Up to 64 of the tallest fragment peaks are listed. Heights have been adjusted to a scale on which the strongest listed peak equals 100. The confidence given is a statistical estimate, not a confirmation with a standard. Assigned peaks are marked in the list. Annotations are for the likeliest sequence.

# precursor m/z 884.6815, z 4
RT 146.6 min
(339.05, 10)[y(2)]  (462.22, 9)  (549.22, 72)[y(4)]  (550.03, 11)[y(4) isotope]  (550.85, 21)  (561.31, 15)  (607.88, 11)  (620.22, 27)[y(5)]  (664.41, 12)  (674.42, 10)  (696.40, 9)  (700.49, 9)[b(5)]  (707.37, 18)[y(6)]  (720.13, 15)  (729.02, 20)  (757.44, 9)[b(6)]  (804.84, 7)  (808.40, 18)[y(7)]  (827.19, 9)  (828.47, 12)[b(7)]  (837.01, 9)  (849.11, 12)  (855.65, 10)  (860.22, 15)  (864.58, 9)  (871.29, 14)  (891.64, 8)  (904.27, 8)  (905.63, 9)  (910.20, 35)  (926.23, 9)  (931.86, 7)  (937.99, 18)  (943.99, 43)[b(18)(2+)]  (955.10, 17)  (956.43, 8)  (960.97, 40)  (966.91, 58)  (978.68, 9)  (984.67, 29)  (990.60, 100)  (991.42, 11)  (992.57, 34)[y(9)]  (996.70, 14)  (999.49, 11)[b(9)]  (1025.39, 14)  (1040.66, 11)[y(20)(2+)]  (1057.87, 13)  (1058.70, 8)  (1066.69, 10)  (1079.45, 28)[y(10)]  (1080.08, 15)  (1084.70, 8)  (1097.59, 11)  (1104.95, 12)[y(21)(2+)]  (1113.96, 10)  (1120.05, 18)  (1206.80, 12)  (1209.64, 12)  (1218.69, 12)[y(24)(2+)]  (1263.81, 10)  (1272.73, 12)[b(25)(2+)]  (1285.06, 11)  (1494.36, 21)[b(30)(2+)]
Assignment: [+229.1629]-EVGGQGAGNTGGLEPVHPASLPDSSLATSAPLC[+57.0215]C[+57.0215] (high, 90%)
Mods: a TMT 6/10/11-plex tag on the N-terminus, carbamidomethylation on C33 and carbamidomethylation on C34
Chemical formula: C145[13C]4H240N41[15N]O53S2
Calculated monoisotopic mass: 3534.6922 Da
Backbone bonds with an ion: 15 of 33
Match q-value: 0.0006
Peptide ends: one end was not made by the enzyme
Stretches of unproven order: E1-Q5, G8-N9, G11-L13, P15-P18, A19-S24, L26-A27, P31-L32

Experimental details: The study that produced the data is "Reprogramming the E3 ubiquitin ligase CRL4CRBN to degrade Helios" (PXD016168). Taxon: Homo sapiens. Experimental condition: run type: fraction series; strain: Jurkat; material: cells; health: T-cell acute lymphoblastic leukemia cell line; time: 4 hours; tmt channels: vehicle (DMSO) x3, ALV1 1 µM, ALV2 1 µM; fraction: 7. Enzyme: trypsin. The peptide ions were fragmented by CID; the mass spectrometer was Orbitrap Fusion Lumos. Fragment m/z values are accurate only to about 0.5.